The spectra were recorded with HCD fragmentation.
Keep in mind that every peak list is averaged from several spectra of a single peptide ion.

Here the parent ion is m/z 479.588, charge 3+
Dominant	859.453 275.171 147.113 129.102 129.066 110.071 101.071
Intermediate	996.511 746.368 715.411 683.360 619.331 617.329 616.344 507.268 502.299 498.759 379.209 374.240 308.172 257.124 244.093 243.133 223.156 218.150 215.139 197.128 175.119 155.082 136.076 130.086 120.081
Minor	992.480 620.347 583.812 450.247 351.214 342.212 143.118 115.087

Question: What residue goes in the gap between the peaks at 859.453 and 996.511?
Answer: The match is histidine (H): gap 137.058, residue mass 137.059.

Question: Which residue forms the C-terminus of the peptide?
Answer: Lysine, symbol K.

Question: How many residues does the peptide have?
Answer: Number of residues: 15.

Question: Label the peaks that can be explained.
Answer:
- 147.11: y1
- 218.15: y2
- 275.17: y3
- 374.24: y4
- 502.30: y5
- 617.33: y6
- 746.37: y7
- 859.45: y8
- 996.51: y9
- 498.76: y9(2+)
- 583.81: y11(2+)
- 619.33: y12(2+)
- 683.36: y14(2+)
- 129.07: b2
- 129.10: y1-H2O
- 130.09: y1-NH3
- 101.07: a2
- 215.14: int(IE-CO)
- 243.13: int(IE)
- 244.09: int(DQ)
- 257.12: int(GAAG)
- 308.17: int(GLH)
- 379.21: int(AGLH)
- 110.07: H immonium

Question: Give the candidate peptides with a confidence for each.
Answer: AGAAGLHIEDQVGAK [0.99]

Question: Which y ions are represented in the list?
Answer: y1, y2, y3, y4, y5, y6, y7, y8, y9, y11, y12 and y14.

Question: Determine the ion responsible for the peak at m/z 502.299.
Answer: m/z 502.299 represents y5, namely the last 5 residues (QVGAK), charge 1+.

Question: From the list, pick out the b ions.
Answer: b2.

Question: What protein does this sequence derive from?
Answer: 2-methylisocitrate lyase (prpB, P77541), residues 107 to 121.